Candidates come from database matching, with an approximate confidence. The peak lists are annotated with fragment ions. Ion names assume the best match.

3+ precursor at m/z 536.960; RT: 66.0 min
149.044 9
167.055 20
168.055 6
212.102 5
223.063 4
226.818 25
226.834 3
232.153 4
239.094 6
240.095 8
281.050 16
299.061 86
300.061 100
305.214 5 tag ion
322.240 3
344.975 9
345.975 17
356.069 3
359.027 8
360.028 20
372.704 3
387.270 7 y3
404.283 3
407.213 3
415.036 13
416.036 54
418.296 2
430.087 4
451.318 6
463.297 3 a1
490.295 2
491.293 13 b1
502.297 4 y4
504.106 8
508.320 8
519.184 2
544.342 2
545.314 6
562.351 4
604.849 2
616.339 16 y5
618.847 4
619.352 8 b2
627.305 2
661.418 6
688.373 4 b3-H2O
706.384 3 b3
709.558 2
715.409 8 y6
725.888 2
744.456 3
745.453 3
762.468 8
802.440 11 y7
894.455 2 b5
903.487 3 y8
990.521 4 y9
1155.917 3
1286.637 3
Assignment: [TMTpro]-WQSTSVNDVLR - fairly confident, 90%
Mods: a TMTpro tag on the N-terminus
Elemental formula: C64[13C]7H114N18[15N]2O22
Bond coverage: 8 of 10
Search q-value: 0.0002
Residues the ladder does not order: V9-R11

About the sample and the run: Proteolysis was carried out with trypsin. For these measurements the instrument was Orbitrap Fusion Lumos.